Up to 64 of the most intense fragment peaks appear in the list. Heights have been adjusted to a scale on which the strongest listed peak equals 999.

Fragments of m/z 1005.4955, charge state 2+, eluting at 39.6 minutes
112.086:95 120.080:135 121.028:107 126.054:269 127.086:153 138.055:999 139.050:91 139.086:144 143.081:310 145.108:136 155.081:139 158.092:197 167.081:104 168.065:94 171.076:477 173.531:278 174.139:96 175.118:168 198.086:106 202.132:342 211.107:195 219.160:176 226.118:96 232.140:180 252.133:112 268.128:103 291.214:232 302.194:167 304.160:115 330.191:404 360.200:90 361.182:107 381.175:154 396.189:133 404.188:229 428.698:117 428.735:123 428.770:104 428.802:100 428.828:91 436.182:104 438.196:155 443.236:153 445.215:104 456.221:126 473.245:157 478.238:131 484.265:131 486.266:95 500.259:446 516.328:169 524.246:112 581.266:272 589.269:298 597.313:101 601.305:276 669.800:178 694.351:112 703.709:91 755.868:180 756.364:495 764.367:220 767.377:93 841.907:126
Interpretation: no reliable match

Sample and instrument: The sample is from Homo sapiens. Experimental condition: material: brain vessel tissue; groups in itraq mix: control and three intracranial aneurysm subgroups (pooled). The enzyme used for digestion was trypsin. Measured on LTQ Orbitrap (HCD).